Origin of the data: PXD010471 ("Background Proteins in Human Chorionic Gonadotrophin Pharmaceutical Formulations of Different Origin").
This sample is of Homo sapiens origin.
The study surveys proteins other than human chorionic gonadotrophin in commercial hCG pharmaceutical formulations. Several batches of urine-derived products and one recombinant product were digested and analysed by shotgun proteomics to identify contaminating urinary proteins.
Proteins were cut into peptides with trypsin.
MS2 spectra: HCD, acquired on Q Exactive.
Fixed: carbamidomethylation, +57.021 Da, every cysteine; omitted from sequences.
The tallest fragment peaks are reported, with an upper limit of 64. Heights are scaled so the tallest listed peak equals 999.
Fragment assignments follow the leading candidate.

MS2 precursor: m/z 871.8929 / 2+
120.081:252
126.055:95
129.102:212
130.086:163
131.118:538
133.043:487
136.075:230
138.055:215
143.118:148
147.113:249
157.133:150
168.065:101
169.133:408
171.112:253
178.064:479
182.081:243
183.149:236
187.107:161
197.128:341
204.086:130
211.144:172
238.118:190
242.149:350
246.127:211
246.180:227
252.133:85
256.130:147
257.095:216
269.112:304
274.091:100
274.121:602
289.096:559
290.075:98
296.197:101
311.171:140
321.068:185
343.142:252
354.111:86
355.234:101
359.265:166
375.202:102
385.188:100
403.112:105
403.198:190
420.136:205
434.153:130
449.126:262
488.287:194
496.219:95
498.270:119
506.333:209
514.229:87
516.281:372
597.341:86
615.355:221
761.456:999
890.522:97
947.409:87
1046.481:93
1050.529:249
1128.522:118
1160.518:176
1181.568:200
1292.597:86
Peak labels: 147.113 (y1 +K), 246.180 (y2 +V), 359.265 (y3 +L), 506.333 (y4 +F), 761.456 (y7 +PGT), 1050.529 (y9 +CE), 1181.568 (y10 +M), 274.121 (b2 +LC), 434.153 (b3 +C), 129.102 (y1-H2O), 130.086 (y1-NH3), 1292.597 (y11-NH3), 246.127 (a2), 238.118 (int(PGT-H2O)), 256.130 (int(PGT)), 403.198 (int(PGTF)), 420.136 (int(CQM)), 449.126 (int(CCQ)), 516.281 (int(PGTFL)), 120.081 (immonium F), 133.043 (immonium C(cam))
First choice: LCCQMCEPGTFLVK [near certain]
Mods: only the fixed ones
Chemical formula: C73H119N19O22S4
Monoisotopic mass: 1741.7660 Da
Precursor error: +3.0 ppm
Share of listed intensity explained: 42%
Cleavages seen: 9 of 13
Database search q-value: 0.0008
Species: Homo sapiens
Observed mass: 1741.771 Da